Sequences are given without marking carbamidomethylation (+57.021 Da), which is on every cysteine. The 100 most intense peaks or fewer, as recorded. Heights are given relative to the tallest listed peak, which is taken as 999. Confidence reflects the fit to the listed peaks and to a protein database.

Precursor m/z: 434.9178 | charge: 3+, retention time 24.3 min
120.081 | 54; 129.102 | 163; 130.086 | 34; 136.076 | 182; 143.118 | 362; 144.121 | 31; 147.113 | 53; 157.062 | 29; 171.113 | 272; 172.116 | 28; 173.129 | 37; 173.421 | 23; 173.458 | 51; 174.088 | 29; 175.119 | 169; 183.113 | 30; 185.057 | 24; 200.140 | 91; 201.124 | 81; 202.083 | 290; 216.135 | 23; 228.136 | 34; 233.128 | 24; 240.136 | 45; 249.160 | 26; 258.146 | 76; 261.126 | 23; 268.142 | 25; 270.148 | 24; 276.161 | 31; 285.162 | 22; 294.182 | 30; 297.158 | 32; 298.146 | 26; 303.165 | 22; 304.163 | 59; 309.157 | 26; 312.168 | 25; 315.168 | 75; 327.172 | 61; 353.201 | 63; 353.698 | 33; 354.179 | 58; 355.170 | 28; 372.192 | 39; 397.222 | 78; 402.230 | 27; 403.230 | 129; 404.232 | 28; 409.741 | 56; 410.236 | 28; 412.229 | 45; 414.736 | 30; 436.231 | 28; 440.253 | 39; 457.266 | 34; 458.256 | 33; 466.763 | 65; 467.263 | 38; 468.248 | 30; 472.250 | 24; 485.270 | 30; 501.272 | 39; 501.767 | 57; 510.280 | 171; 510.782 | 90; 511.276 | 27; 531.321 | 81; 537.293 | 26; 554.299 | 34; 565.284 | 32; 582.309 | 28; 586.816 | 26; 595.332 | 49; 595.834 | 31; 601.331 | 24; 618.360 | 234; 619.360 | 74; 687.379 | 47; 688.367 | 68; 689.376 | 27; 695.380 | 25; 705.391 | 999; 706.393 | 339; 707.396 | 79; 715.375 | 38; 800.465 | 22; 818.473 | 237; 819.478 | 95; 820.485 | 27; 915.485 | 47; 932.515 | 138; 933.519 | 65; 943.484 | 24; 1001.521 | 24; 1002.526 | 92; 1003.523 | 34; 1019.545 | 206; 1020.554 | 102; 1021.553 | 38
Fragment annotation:
mz,ion
175.119,y1
304.163,y2
403.230,y3
531.321,y4
618.360,y5
705.391,y6
353.201,y6++
818.473,y7
409.741,y7++
932.515,y8
466.763,y8++
1019.545,y9
510.280,y9++
595.332,y11++
397.222,y11+++
171.113,b2
485.270,b5
601.331,y5-NH3
687.379,y6-H2O
688.367,y6-NH3
800.465,y7-H2O
915.485,y8-NH3
458.256,y8-NH3++
1002.526,y9-NH3
501.272,y9-H2O++
501.767,y9-NH3++
586.816,y11-NH3++
468.248,b5-NH3
143.118,a2
173.129,int. LS-CO
174.088,int. SN-CO
183.113,int. LS-H2O
200.140,int. NI-CO
201.124,int. LS
202.083,int. SN
216.135,int. SK
228.136,int. NI
240.136,int. GLS-H2O
258.146,int. GLS
297.158,int. LSN-H2O
303.165,int. SSK
315.168,int. LSN
144.121,a2 isotope
172.116,b2 isotope
404.232,y3 isotope
467.263,y8++ isotope
510.782,y9++ isotope
595.834,y11++ isotope
619.360,y5 isotope
689.376,y6-NH3 isotope
706.393,y6 isotope
707.396,y6 2nd isotope
819.478,y7 isotope
820.485,y7 2nd isotope
933.519,y8 isotope
1003.523,y9-NH3 isotope
1020.554,y9 isotope
1021.553,y9 2nd isotope
Rank 1: LGLSNISSKVER (prob. 0.99)
Elemental formula: C55H99N17O19
Monoisotopic mass: 1301.7303 Da
Precursor error: +1.0 ppm
Bonds covered: 11 of 11
Taxon: Fusobacterium nucleatum
Stretches of unproven order: none

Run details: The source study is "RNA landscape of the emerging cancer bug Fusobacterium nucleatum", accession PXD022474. The material is from Fusobacterium nucleatum subsp. nucleatum ATCC 23726. Recorded for this sample: strain: ATCC 23726. Protein digestion was performed with trypsin. The instrument was Orbitrap Fusion, and the fragmentation method was HCD.